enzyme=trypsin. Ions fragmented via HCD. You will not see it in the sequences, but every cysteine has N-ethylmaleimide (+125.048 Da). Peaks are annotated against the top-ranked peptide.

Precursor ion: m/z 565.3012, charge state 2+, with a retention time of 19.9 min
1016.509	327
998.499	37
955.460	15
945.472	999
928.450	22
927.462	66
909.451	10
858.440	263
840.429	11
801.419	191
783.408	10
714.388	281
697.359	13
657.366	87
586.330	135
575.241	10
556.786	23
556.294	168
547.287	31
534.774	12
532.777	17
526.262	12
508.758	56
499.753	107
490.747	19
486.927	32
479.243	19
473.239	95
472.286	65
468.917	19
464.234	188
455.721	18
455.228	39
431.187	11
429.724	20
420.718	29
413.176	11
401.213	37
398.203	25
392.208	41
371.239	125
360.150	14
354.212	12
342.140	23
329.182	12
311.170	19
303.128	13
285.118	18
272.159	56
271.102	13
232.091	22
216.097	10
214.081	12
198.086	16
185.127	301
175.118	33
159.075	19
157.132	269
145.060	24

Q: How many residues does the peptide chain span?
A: A total of 12 residues.

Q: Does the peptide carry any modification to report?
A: No modification to report.

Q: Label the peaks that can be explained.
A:
ion	m/z
y_1 +R	175.118
y_3 +PV	371.239
y_4 +T	472.286
y_5 +N	586.330
y_6 +A	657.366
y_7 +G	714.388
y_8 +S	801.419
y_8 2+	401.213
y_9 +G	858.440
y_9 2+	429.724
y_10 +S	945.472
y_11 +A	1016.509
y_11 2+	508.758
b_2 +IA	185.127
b_3 +S	272.159
b_4 +G	329.182
b_6 +SG	473.239
y_3-NH3	354.212
y_7-NH3	697.359
y_8-H2O	783.408
y_8-H2O 2+	392.208
y_9-H2O	840.429
y_9-H2O 2+	420.718
y_10-H2O	927.462
y_10-NH3	928.450
y_10-H2O 2+	464.234
y_11-H2O	998.499
y_11-H2O 2+	499.753
b_4-H2O	311.170
b_5-H2O	398.203
b_6-H2O	455.228
b_7-H2O	526.262
a_2	157.132
prec-H2O 2+	556.294
prec-NH3 2+	556.786
internal-SG	145.060
internal-AS	159.075
internal-NT-H2O	198.086
internal-SGS-H2O	214.081
internal-NT	216.097
internal-SGS	232.091
internal-ASGS	303.128

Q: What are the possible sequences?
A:
- IASGSGANTPVR (0.99)

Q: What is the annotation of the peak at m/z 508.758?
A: m/z 508.758 is y_11 2+: the last 11 residues (ASGSGANTPVR), charge 2+.

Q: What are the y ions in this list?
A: y1, y3, y4, y5, y6, y7, y8, y9, y10 and y11.

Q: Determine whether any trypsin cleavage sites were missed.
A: The peptide contains none.

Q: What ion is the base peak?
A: m/z 945.472 represents y_10, namely the last 10 residues (SGSGANTPVR), charge 1+.